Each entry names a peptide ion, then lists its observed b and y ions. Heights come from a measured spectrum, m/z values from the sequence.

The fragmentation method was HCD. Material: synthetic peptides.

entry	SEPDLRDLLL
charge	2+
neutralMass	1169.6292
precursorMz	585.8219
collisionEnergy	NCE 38
• 132.10, 23 [y1]
• 217.08, 28 [b2]
• 245.19, 11 [y2]
• 477.78, 8 [y8^2]
• 629.40, 16 [y5]
• 742.48, 100 [y6]
• 813.37, 16 [b7]
• 857.51, 37 [y7]
• 926.46, 10 [b8]
• 954.56, 82 [y8]
• 1039.54, 3 [b9]
//

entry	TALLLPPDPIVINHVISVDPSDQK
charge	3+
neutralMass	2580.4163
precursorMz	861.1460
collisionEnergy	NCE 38
• 147.11, 6 [y1]
• 173.09, 12 [b2]
• 275.17, 21 [y2]
• 286.18, 52 [b3]
• 390.20, 11 [y3]
• 399.26, 44 [b4]
• 477.23, 7 [y4]
• 512.34, 19 [b5]
• 574.28, 100 [y5]
• 689.31, 10 [y6]
• 788.38, 2 [y7]
• 875.41, 8 [y8]
• 988.49, 8 [y9]
• 1035.55, 2 [y19^2]
• 1087.56, 3 [y10]
• 1224.62, 2 [y11]
• 1338.66, 3 [y12]
//

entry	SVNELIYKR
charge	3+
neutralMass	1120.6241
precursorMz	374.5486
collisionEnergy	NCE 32
• 175.12, 43 [y1]
• 187.11, 17 [b2]
• 233.64, 3 [y3^2]
• 290.18, 8 [y4^2]
• 303.21, 16 [y2]
• 346.73, 13 [y5^2]
• 411.25, 5 [y6^2]
• 430.19, 2 [b4]
• 466.28, 85 [y3]
• 468.27, 15 [y7^2]
• 579.36, 100 [y4]
• 692.45, 92 [y5]
• 821.49, 19 [y6]
• 935.53, 5 [y7]
//

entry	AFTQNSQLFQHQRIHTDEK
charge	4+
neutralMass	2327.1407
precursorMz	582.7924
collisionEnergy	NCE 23
• 147.11, 2 [y1]
• 219.11, 15 [b2]
• 276.16, 10 [y2]
• 320.16, 4 [b3]
• 448.22, 1 [b4]
• 480.24, 1 [y11^3]
• 513.77, 1 [y8^2]
• 517.94, 1 [y12^3]
• 560.63, 1 [y13^3]
• 562.26, 2 [b5]
• 589.64, 7 [y14^3]
• 627.65, 18 [y15^3]
• 646.33, 2 [y10^2]
• 670.34, 17 [y16^3]
• 685.00, 4 [b17^3]
• 704.02, 100 [y17^3]
• 719.86, 4 [y11^2]
• 728.02, 2 [b18^3]
• 753.04, 3 [y18^3]
• 776.40, 3 [y12^2]
• 840.43, 1 [y13^2]
• 883.95, 3 [y14^2]
• 940.97, 9 [y15^2]
//

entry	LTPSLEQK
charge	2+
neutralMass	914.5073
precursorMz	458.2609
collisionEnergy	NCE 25
• 147.11, 1 [y1]
• 215.14, 21 [b2]
• 259.15, 1 [y4^2]
• 275.17, 3 [y2]
• 302.67, 1 [y5^2]
• 351.20, 100 [y6^2]
• 399.22, 1 [b4]
• 401.72, 3 [y7^2]
• 404.21, 1 [y3]
• 517.30, 2 [y4]
• 604.33, 5 [y5]
• 701.38, 53 [y6]
• 802.43, 1 [y7]
//

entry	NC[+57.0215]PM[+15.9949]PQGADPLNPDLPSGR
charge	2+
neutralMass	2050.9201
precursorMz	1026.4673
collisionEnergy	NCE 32
• 275.08, 16 [b2]
• 372.13, 12 [b3]
• 416.23, 55 [y4]
• 519.17, 12 [b4]
• 529.31, 56 [y5]
• 741.39, 60 [y7]
• 767.39, 48 [y15^2]
• 855.43, 12 [y8]
• 889.43, 26 [y17^2]
• 969.45, 3 [y18^2]
• 1065.57, 100 [y10]
• 1180.60, 22 [y11]
• 1251.63, 3 [y12]
• 1308.65, 20 [y13]
• 1533.77, 63 [y15]
//